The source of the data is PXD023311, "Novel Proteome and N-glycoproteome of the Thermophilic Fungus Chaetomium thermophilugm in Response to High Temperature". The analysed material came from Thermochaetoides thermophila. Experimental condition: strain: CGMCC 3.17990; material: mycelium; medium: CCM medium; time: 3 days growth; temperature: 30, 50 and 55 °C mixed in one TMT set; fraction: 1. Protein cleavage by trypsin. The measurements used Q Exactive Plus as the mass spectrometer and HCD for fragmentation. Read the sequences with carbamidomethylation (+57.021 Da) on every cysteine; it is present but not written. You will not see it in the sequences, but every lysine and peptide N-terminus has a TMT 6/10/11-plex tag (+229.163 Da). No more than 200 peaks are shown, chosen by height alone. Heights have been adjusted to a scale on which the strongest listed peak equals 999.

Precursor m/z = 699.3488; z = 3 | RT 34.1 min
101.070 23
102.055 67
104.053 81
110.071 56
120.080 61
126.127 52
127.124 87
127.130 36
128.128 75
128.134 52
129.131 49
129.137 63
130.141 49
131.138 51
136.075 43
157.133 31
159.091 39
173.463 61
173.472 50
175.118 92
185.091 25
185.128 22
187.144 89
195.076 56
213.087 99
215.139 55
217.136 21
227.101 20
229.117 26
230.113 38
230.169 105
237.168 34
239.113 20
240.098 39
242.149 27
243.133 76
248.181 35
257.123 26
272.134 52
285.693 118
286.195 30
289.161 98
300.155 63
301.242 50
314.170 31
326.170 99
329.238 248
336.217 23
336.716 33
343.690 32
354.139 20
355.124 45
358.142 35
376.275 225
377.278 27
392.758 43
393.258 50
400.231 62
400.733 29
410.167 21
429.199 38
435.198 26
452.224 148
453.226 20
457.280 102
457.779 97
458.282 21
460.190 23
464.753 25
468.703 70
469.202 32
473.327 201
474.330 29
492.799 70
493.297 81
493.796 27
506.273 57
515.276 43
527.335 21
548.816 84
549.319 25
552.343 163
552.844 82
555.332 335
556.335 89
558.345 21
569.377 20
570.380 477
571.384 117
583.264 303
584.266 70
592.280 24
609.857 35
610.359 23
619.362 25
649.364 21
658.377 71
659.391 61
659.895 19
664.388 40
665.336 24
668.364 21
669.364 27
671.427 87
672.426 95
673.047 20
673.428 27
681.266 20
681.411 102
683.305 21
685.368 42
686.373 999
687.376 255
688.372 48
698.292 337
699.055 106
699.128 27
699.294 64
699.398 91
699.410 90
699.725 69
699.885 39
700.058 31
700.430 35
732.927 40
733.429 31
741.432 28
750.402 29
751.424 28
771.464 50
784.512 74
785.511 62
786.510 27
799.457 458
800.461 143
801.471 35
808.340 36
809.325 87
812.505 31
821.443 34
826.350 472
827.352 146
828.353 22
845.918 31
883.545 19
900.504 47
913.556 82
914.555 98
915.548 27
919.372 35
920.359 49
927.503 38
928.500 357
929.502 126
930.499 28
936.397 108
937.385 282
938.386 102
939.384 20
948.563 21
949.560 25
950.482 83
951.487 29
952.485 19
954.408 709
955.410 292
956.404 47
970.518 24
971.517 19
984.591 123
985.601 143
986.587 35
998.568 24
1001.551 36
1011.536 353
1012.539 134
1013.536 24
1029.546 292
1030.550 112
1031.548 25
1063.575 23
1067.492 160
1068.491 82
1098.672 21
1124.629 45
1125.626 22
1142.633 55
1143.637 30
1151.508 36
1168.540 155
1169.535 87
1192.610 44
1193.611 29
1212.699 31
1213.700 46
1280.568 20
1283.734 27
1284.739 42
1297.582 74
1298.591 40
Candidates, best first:
#1 VPEMLETIQQDMYNR: secure
Molecular formula: C87[13C]4H147N22[15N]O29S2
Calculated monoisotopic mass: 2095.0281 Da
Matched intensity: 58%
Bond coverage: 12 of 14
Species: Chaetomium thermophilum
Measured neutral mass: 2095.025 Da
Order taken from the database: P2-E3, Q10-D11
Assigned peaks: Q immonium (101.07), E immonium (102.06), M immonium (104.05), tag reporter (126.13), tag reporter (127.12), tag reporter (127.13), tag reporter (128.13), tag reporter (128.13), tag reporter (129.13), tag reporter (129.14), tag reporter (130.14), tag reporter (131.14), Y immonium (136.08), y1 (175.12), internal-TI-CO (187.14), internal-TI (215.14), internal-PE (227.10), cleaved tag (230.17), internal-IQ (242.15), internal-LE (243.13), internal-QQ (257.12), y2-NH3 (272.13), y2 (289.16), a1 (301.24), b1 (329.24), internal-PEM (358.14), y3-NH3 (435.20), y3 (452.22), y3 isotope (453.23), y7-H2O++ (468.70), y7-H2O++ isotope (469.20), a3 (527.34), b3 (555.33), b3 isotope (556.34), y4 (583.26), y4 isotope (584.27), a4 (658.38), b4-H2O (668.36), y5-NH3 (681.27), b4 (686.37), b4 isotope (687.38), a5 (771.46), b5 (799.46), b5 isotope (800.46), b5 2nd isotope (801.47), y6-H2O (808.34), y6-NH3 (809.33), y6 (826.35), y6 isotope (827.35), y6 2nd isotope (828.35), a6 (900.50), b6 (928.50), b6 isotope (929.50), b6 2nd isotope (930.50), y7-H2O (936.40), y7-NH3 (937.39), y7-NH3 isotope (938.39), y7-NH3 2nd isotope (939.38), y7 (954.41), y7 isotope (955.41), a7 (1001.55), b7-H2O (1011.54), b7-H2O isotope (1012.54), b7-H2O 2nd isotope (1013.54), b7 (1029.55), b7 isotope (1030.55), b7 2nd isotope (1031.55), y8 (1067.49), y8 isotope (1068.49), b8-H2O (1124.63), b8-H2O isotope (1125.63), b8 (1142.63), b8 isotope (1143.64), y9-NH3 (1151.51), y9 (1168.54), y9 isotope (1169.54), y10 (1297.58), y10 isotope (1298.59)